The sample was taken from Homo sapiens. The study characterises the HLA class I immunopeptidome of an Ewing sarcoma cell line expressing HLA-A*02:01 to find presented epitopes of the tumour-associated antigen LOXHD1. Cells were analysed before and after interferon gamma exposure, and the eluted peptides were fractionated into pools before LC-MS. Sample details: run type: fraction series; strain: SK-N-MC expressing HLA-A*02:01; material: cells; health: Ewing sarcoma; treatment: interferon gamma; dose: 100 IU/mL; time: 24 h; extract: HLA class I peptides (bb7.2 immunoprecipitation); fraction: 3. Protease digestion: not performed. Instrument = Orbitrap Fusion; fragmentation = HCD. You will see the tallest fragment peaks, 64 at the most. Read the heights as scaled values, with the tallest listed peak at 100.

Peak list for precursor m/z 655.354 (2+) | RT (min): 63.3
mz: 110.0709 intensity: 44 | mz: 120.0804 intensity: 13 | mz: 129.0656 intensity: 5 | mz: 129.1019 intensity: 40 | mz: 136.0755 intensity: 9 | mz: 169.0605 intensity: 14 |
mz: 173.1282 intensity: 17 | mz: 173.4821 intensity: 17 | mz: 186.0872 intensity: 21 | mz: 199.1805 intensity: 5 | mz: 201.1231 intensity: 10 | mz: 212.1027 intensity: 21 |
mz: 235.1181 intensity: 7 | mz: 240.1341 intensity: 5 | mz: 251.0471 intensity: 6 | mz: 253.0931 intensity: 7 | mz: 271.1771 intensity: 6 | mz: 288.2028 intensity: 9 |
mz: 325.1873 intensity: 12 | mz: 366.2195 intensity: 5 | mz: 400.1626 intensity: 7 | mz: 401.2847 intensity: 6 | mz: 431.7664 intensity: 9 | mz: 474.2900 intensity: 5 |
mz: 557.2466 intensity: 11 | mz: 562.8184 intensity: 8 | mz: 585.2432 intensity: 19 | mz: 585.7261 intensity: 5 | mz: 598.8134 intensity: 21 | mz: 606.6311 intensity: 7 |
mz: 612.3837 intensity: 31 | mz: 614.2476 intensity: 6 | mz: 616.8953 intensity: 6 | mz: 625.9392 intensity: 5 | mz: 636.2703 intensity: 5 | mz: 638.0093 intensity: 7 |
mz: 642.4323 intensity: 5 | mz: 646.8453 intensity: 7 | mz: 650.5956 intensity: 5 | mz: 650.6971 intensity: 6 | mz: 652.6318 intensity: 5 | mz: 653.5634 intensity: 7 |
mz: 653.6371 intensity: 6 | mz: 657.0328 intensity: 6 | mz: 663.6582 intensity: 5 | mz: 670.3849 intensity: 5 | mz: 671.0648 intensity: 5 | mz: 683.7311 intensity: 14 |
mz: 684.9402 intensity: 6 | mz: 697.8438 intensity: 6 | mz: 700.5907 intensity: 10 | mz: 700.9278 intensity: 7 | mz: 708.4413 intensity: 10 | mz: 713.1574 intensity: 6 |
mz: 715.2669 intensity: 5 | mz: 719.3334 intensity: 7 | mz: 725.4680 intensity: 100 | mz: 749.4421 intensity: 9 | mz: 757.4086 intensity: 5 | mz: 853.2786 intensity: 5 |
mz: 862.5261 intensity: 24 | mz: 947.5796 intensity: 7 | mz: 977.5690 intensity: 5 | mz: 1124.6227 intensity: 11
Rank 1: GQFDHPNIIRL (99%)
Share of listed intensity explained: 50% | Bonds covered: 5 of 10 | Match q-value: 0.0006
Annotation: 110.0709 -> Imm-H; 120.0804 -> Imm-F; 169.0605 -> b2-NH3; 186.0872 -> b2; 212.1027 -> int PN; 235.1181 -> int HP; 253.0931 -> int DH; 271.1771 -> y2-NH3; 288.2028 -> y2; 325.1873 -> int PNI; 400.1626 -> int FDH; 401.2847 -> y3; 431.7664 -> y7^2; 557.2466 -> a5; 562.8184 -> y9^2; 585.2432 -> b5; 646.8453 -> parent-NH3^2; 708.4413 -> y6-NH3; 725.4680 -> y6; 862.5261 -> y7; 1124.6227 -> y9